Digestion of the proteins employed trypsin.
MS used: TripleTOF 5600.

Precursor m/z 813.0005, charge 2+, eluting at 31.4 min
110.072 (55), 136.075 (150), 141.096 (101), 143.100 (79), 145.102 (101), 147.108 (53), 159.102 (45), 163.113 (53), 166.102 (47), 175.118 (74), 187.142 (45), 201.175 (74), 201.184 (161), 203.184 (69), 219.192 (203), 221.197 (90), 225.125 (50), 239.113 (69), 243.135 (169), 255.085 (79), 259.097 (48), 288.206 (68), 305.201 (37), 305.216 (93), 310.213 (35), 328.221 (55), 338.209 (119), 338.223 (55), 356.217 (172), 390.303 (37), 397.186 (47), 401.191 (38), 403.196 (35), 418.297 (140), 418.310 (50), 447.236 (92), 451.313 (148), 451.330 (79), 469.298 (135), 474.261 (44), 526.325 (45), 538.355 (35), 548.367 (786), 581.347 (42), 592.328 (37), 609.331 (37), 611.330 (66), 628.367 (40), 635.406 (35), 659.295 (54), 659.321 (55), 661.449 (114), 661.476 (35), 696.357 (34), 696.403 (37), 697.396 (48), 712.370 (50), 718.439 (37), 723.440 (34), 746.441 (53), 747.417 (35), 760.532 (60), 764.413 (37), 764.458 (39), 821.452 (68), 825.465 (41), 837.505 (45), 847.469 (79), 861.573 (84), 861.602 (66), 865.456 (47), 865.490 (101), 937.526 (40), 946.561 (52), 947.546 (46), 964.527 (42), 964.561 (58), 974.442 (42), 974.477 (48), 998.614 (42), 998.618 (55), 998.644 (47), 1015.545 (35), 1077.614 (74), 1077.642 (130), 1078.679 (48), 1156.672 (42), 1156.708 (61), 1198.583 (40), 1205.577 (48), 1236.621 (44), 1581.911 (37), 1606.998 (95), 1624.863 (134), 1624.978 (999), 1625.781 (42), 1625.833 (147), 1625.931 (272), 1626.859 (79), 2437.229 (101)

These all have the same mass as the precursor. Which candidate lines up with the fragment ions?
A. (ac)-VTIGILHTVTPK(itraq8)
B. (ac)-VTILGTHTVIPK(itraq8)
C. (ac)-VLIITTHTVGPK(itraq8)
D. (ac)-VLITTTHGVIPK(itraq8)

Candidate B. Count of matched b and y ions: 7 for A, 15 for B, 3 for C and 9 for D.

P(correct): 0.99
Marked peaks:
110.072,immonium H
225.125,b2-H2O
243.135,b2
305.216,cleaved tag
310.213,int(VIP)
328.221,a3
338.209,b3-H2O
356.217,b3
397.186,int(GTHT)
451.313,y1
469.298,b4
526.325,b5
548.367,y2
635.406,y9 2+
661.449,y3
760.532,y4
847.469,b8-H2O
861.573,y5
865.490,b8
964.561,b9
998.618,y6
1077.642,b10
1156.672,b11-H2O
1156.708,y8